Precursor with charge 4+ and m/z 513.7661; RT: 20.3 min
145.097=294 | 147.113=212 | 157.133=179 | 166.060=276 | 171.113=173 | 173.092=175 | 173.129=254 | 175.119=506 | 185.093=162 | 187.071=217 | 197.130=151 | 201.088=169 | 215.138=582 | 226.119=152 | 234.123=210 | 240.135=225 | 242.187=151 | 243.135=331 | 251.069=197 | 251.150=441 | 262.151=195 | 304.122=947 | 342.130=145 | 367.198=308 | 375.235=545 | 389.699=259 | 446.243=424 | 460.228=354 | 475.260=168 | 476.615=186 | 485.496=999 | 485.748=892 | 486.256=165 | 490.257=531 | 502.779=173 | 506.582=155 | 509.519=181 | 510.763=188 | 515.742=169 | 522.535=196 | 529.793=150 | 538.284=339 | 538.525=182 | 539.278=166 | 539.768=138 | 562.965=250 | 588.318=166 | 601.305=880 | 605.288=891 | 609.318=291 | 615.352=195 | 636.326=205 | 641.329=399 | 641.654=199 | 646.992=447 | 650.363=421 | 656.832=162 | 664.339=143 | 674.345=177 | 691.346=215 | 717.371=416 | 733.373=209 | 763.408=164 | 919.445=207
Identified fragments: {"y1 +R": 175.12, "y2 +S": 262.15, "y3 +L": 375.24, "y4 +D": 490.26, "y5 +D": 605.29, "y6²⁺ +K": 367.20, "y8 +GE": 919.45, "y8²⁺": 460.23, "y14³⁺": 562.97, "y15³⁺ +D": 601.31, "y16³⁺ +H": 646.99, "y16⁴⁺": 485.50, "b2 +LH": 251.15, "b7²⁺": 446.24, "b8²⁺ +L": 502.78, "y9-H2O²⁺": 515.74, "y16⁴⁺ iso1": 485.75}
Shortlist:
* LHDRIQQLEGEKDDLSR - 0.99
Mods: none
Theoretical neutral mass: 2051.0396 Da
Protein: Uncharacterized protein (pdam_00001018, A0A3M6T619)
Measured neutral mass: 2051.035 Da
Order not fixed by the main ion series: R4-Q7, G10-E11

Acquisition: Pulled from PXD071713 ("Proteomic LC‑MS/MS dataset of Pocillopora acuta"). Taxonomy: Pocillopora acuta. Digestion: trypsin. The fragmentation method was HCD, and the measurements were made on Q Exactive HF.